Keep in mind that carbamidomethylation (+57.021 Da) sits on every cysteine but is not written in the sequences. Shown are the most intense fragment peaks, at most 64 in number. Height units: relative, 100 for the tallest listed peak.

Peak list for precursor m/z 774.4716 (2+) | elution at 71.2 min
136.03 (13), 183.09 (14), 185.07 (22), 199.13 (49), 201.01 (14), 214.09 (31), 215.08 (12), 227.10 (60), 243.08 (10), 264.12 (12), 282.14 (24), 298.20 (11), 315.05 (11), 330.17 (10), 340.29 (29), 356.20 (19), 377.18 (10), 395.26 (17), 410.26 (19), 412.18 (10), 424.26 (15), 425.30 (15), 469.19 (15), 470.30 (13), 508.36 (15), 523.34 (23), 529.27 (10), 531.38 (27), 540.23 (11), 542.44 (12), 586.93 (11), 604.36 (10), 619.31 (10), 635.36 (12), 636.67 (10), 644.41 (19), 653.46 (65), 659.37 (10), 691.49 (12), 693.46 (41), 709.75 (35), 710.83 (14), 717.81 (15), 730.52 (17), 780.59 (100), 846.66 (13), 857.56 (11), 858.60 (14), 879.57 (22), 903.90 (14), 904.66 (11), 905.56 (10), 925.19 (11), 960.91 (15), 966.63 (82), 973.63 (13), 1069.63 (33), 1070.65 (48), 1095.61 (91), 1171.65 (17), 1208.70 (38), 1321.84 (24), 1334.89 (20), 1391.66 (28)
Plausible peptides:
#1 LLLLESVSGLLQPR(+10): 0.99
Modified residues: a heavy SILAC label on R14; Elemental formula: C64[13C]6H124N14[15N]4O20; Precursor mass error: -2.3 ppm; Protein's organism: Homo sapiens; Observed mass: 1546.929 Da; Residues whose order the peaks leave open: G9-L10
Fragment ions: 185.07 y1; 282.14 y2; 410.26 y3; 523.34 y4; 693.46 y6; 780.59 y7; 879.57 y8; 966.63 y9; 1095.61 y10; 1208.70 y11; 1321.84 y12; 227.10 b2; 340.29 b3; 264.12 y2-H2O; 199.13 a2

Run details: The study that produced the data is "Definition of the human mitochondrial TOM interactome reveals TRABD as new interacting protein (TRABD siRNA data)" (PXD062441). Organism: Homo sapiens. Sample conditions: strain: HEK293 Flp-In T-REx; material: whole cell lysate; medium: SILAC DMEM high glucose with 10% dialyzed FBS; time: 72 h after siRNA transfection; silac mix: TRABD siRNA versus non-targeting siRNA. The peptides come from proteins digested with trypsin. Spectra were acquired by HCD fragmentation; the instrument was Orbitrap Ascend. Fragment m/z values are accurate only to about 0.5.